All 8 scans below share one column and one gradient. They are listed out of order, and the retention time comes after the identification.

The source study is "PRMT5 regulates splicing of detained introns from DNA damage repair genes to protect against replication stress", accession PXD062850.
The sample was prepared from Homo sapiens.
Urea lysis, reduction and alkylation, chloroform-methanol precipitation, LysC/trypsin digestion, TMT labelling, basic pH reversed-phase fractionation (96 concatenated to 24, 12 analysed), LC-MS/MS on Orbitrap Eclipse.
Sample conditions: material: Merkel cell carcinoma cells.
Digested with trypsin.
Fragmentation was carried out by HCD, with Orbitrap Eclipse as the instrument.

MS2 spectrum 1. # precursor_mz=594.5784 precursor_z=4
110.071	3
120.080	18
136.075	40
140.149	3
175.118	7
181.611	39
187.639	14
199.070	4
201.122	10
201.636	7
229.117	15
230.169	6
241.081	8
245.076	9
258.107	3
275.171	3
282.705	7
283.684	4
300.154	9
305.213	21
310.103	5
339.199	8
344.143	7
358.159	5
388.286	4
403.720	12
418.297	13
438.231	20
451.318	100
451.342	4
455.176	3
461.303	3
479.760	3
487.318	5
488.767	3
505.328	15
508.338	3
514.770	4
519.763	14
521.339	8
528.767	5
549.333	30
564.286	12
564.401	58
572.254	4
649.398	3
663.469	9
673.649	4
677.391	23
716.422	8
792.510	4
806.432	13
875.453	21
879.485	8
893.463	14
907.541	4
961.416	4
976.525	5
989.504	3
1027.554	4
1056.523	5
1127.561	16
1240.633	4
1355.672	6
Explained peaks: 451.318 y1, 564.401 y2, 282.705 y2²⁺, 663.469 y3, 792.510 y4, 907.541 y5, 549.333 b2, 677.391 b3, 806.432 b4, 893.463 b5, 1056.523 b6, 1127.561 b7, 1355.672 b9, 875.453 b5-H2O, 521.339 a2, 649.398 a3, 201.122 int(LD-CO), 229.117 int(LD), 245.076 int(DE), 258.107 int(QE), 300.154 int(ALD), 344.143 int(DLD), 358.159 int(LDE), 120.080 F immonium, 136.075 Y immonium, 305.213 intact tag
Candidate: [+304.2071]-PFQESYALDLDEVIK[+304.2071]
Probability: 0.99
Elution time: 77.2 minutes

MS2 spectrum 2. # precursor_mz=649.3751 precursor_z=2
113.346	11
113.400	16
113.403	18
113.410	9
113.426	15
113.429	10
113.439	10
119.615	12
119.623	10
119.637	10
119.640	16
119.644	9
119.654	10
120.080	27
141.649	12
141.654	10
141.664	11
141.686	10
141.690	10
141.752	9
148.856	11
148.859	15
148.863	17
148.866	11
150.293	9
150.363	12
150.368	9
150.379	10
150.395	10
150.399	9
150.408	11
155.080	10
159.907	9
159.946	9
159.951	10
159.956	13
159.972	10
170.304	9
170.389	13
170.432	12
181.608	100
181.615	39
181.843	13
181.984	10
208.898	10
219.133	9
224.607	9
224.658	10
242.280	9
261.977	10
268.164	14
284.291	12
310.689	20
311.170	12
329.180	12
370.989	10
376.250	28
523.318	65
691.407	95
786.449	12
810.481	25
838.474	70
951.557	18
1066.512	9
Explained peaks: 219.133 y2, 376.250 b1, 523.318 b2, 691.407 b4, 838.474 b5, 951.557 b6, 329.180 y3-H2O, 810.481 a5, 120.080 F immonium
Candidate: [+304.2071]-AFPAFLQTV
Probability: 0.99
Elution time: 78.1 minutes

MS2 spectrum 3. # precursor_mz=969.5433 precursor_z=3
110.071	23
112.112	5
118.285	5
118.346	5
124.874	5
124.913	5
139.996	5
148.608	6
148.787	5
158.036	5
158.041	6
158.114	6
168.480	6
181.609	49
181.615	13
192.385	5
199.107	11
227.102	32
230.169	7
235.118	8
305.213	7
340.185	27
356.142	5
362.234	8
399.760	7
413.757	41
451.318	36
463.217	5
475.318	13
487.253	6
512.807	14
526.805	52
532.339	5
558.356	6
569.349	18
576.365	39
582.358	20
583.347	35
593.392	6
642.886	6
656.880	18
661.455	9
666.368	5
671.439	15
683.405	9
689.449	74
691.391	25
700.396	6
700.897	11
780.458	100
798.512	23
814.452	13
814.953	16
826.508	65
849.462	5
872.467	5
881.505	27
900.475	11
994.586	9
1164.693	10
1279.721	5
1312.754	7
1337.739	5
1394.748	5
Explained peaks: 451.318 y1, 582.358 y2, 683.405 y3, 780.458 y4, 881.505 y5, 994.586 y6, 1164.693 y8, 1279.721 y9, 1394.748 y10, 362.234 b1, 475.318 b2, 576.365 b3, 689.449 b4, 826.508 b5, 413.757 b5²⁺, 526.805 b7²⁺, 583.347 b8²⁺, 1312.754 b9, 656.880 b9²⁺, 700.396 b10²⁺, 814.452 b12²⁺, 900.475 b14²⁺, 558.356 b3-H2O, 671.439 b4-H2O, 691.391 b10-H2O²⁺, 661.455 a4, 798.512 a5, 199.107 int(TP), 227.102 int(PE), 235.118 int(HP), 340.185 int(PEL), 463.217 int(FSID), 487.253 int(PELF), 110.071 H immonium, 305.213 intact tag, 814.953 b12²⁺ 13C
Candidate: [+304.2071]-GITLHPELFSIDN[+0.9840]GLLTPTMK[+304.2071]
Probability: 0.99
Elution time: 85.2 minutes

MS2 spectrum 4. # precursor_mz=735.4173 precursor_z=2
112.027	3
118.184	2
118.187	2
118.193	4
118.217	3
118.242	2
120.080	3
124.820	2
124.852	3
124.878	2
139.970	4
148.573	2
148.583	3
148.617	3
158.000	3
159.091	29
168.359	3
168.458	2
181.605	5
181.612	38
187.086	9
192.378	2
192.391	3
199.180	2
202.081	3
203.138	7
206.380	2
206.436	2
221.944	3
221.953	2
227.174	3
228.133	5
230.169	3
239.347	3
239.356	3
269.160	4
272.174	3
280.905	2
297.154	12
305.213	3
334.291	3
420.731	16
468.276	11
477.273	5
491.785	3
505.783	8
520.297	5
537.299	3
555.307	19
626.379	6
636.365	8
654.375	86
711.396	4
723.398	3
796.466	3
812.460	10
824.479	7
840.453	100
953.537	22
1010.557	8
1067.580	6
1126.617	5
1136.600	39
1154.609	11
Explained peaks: 203.138 y2, 468.276 b1, 555.307 b2, 654.375 b3, 840.453 b4, 953.537 b5, 1010.557 b6, 1067.580 b7, 1154.609 b8, 537.299 b2-H2O, 636.365 b3-H2O, 1136.600 b8-H2O, 626.379 a3, 812.460 a4, 1126.617 a8, 199.180 int(IL-CO), 202.081 int(GGS), 227.174 int(IL), 228.133 int(IGG), 159.091 W immonium, 305.213 intact tag
Candidate: [+304.2071]-YSVWIGGSILA
Probability: 0.99
Elution time: 79.5 minutes

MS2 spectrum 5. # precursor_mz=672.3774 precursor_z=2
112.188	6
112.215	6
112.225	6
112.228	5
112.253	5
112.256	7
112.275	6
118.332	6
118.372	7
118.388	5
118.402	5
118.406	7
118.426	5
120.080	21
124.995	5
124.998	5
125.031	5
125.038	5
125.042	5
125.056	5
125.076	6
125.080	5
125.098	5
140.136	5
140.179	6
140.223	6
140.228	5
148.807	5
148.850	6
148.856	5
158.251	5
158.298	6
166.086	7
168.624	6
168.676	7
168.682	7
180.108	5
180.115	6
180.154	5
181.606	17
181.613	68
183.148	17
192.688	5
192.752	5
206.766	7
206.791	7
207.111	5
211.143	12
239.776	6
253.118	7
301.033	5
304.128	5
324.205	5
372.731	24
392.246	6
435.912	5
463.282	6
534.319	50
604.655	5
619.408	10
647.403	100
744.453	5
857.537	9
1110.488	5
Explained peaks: 166.086 y1, 253.118 y2, 392.246 b1, 463.282 b2, 534.319 b3, 647.403 b4, 744.453 b5, 857.537 b6, 619.408 a4, 120.080 F immonium
Candidate: [+304.2071]-SAALPIFSSF
Probability: 0.99
Elution time: 85.3 minutes

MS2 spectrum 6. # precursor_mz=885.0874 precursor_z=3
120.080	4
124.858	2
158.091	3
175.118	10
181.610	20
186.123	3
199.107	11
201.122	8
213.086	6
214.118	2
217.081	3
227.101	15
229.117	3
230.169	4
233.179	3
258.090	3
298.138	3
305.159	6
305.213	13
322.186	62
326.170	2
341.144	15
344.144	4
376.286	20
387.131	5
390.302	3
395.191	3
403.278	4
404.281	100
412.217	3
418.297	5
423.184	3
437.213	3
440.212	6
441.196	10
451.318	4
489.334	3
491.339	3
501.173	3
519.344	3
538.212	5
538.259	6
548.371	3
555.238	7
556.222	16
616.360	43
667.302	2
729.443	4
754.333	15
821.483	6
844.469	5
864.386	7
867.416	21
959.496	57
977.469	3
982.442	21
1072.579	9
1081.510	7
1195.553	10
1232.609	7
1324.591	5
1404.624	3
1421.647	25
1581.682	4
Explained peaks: 175.118 y1, 322.186 y2, 437.213 y3, 538.259 y4, 667.302 y5, 754.333 y6, 867.416 y7, 982.442 y8, 1081.510 y9, 1195.553 y10, 1324.591 y11, 1421.647 y12, 1581.682 y13, 404.281 b1, 616.360 b3, 729.443 b4, 844.469 b5, 959.496 b6, 1072.579 b7, 1232.609 b8, 158.091 y1-NH3, 305.159 y2-NH3, 1404.624 y12-NH3, 376.286 a1, 186.123 int(NV-CO), 199.107 int(PE-CO), 201.122 int(IS), 213.086 int(PD), 214.118 int(NV), 217.081 int(SE), 227.101 int(PE), 229.117 int(DI), 258.090 int(C[+57.0215]P), 326.170 int(PDI), 341.144 int(PEN), 344.144 int(DID), 387.131 int(C[+57.0215]PE), 440.212 int(PENV), 441.196 int(PDID), 501.173 int(C[+57.0215]PEN), 555.238 int(PENVD), 556.222 int(PDIDD), 120.080 F immonium, 305.213 intact tag
Candidate: [+304.2071]-VPDIDDIC[+57.0215]PENVDISETDFR
Probability: 0.99
Elution time: 61.6 minutes

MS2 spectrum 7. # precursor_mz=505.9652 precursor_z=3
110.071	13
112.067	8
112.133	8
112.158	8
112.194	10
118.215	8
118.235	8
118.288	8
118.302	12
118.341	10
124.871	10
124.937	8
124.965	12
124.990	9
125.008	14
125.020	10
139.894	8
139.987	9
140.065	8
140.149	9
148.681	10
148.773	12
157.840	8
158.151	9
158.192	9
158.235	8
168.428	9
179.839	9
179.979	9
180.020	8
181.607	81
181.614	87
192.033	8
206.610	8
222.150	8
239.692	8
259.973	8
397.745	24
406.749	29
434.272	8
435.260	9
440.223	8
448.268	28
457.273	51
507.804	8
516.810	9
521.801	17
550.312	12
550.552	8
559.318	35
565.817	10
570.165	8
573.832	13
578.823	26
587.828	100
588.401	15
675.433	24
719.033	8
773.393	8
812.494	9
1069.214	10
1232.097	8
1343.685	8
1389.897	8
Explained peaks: 588.401 b3, 675.433 b4, 812.494 b5, 406.749 b5²⁺, 457.273 b6²⁺, 559.318 b8²⁺, 587.828 b9²⁺, 397.745 b5-H2O²⁺, 448.268 b6-H2O²⁺, 521.801 b7-H2O²⁺, 550.312 b8-H2O²⁺, 578.823 b9-H2O²⁺, 110.071 H immonium
Candidate: [+304.2071]-AVLSHTFGGPLL
Probability: 0.95
Elution time: 60.9 minutes

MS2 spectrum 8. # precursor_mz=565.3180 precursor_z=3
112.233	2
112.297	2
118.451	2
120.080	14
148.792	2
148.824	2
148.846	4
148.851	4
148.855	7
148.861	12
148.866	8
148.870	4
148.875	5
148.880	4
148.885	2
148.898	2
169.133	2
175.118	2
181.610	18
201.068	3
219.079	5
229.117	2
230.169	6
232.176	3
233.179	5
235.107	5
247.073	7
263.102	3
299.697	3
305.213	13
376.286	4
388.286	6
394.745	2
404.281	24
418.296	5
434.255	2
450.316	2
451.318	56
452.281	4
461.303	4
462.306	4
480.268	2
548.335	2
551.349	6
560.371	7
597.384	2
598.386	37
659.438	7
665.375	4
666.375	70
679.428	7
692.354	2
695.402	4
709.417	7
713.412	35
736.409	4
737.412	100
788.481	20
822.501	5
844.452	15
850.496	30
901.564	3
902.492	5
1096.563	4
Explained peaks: 451.318 y1, 598.386 y2, 299.697 y2²⁺, 713.412 y3, 844.452 y4, 404.281 b1, 551.349 b2, 666.375 b3, 737.412 b4, 850.496 b5, 1096.563 b7, 695.402 y3-H2O, 376.286 a1, 709.417 a4, 822.501 a5, 219.079 int(MN[+0.9840]-CO), 235.107 int(FD-CO), 247.073 int(MN[+0.9840]), 263.102 int(FD), 120.080 F immonium, 305.213 intact tag
Candidate: [+304.2071]-VFDAIMN[+0.9840]FK[+304.2071]
Probability: 0.99
Elution time: 85.0 minutes